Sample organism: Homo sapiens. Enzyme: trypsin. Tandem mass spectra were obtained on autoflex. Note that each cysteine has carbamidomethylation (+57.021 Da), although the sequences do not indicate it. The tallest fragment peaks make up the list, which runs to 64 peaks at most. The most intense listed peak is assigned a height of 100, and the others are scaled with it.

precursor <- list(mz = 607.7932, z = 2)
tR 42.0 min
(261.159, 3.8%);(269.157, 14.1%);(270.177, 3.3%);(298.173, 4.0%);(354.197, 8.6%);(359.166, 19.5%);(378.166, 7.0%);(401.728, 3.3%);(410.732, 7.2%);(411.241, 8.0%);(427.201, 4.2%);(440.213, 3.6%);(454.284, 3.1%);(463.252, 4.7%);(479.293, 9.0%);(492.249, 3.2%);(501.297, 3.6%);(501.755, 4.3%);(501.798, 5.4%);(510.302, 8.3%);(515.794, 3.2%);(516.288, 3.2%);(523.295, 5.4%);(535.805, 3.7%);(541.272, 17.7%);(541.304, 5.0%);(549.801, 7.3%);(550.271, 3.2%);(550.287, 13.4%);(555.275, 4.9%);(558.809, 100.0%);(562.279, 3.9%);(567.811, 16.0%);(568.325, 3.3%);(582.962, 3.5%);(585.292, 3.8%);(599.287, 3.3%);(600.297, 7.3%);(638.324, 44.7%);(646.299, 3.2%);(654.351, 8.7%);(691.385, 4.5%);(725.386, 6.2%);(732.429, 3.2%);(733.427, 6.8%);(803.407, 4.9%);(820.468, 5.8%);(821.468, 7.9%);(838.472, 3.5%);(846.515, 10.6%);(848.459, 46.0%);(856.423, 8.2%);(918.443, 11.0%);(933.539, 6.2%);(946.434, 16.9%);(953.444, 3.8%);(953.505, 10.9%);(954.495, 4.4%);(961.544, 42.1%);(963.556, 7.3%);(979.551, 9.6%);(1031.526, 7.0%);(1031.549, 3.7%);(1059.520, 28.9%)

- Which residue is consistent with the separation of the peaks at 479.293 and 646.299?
  A gap of 167.006 fits serine (S) with phosphorylation, residue mass 166.998.

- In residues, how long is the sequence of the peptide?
  10 amino acid residues.

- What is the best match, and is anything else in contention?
  * DSRPLS(+79.97)PILH 99%

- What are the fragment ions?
  - 558.81: precursor-H3PO4++
- 848.46: b8-H3PO4
- 638.32: b6-H3PO4
- 961.54: b9-H3PO4
- 1059.52: b9
- 359.17: b3
- 541.27: y9-H2O++
- 946.43: b8
- 269.16: y2
- 550.29: y9++
- 918.44: a8
- 479.29: y4
- 856.42: y7
- 1031.53: a9
- 501.30: y9-H3PO4++
- 599.29: precursor-NH3++
- 646.30: y5

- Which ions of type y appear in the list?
  y2, y4, y5, y7 and y9.